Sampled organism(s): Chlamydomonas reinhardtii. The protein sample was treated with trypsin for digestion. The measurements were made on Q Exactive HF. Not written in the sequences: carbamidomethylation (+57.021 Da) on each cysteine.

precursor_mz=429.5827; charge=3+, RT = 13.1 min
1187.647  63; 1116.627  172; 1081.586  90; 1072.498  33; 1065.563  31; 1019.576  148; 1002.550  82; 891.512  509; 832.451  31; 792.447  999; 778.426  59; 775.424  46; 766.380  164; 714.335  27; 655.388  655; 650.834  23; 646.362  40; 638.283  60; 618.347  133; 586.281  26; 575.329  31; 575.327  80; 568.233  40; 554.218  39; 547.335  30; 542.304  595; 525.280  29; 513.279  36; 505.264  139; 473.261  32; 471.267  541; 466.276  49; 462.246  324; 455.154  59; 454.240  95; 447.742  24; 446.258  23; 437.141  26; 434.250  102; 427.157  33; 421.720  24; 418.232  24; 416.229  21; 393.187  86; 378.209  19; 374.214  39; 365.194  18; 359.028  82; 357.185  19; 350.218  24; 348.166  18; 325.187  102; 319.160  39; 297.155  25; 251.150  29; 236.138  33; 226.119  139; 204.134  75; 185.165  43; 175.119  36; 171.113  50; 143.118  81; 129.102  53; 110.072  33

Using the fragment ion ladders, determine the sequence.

The precursor has m/z 429.5827 and charge 3+, which gives a neutral mass of 1285.726 Da.

Start at 19.018 (water plus a proton) and follow the y series from the C-terminus:
y1 175.119: +156.101 = R
y3 374.214: +199.095 = possibly A + Q (order not shown)
y4 471.267: +97.053 = P
y5 542.304: +71.037 = A
y6 655.388: +113.084 = L/I
y7 792.447: +137.059 = H
y8 891.512: +99.065 = V
y9 1019.576: +128.064 = Q
y10 1116.627: +97.051 = P
Delta (MH+ - last y): 170.11 = possibly A + V, or G + L/I (order not shown)

Result: (170.11 Da)PQVHLAP(199.095 Da)R, incomplete where a mass is shown. Each L may be isoleucine.

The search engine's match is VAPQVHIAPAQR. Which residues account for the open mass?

The gap of 170.11 is VA, calculated 170.106.
The gap of 199.095 is AQ, calculated 199.096.
Calculated mass 1285.726 Da; observed 1285.726 Da.

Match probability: 99%
Labelled peaks: 110.072 immonium H, 143.118 a2, 171.113 b2, 175.119 y1, 226.119 int PQ, 236.138 y4++, 251.150 int HI, 297.155 int APQ, 325.187 int PQV, 350.218 int VHI, 357.185 y3-NH3, 365.194 int QVH, 374.214 y3, 446.258 y8++, 454.240 y4-NH3, 462.246 int PQVH, 471.267 y4, 525.280 y5-NH3, 542.304 y5, 575.329 int PQVHI, 646.362 int PQVHIA, 655.388 y6, 775.424 y7-NH3, 792.447 y7, 891.512 y8, 1002.550 y9-NH3, 1019.576 y9, 1116.627 y10
Probably co-isolated: IVDDSHISVDGK [z=3] - 204.134 y2, 319.160 y3, 418.232 y4, 505.264 y5, 618.347 y6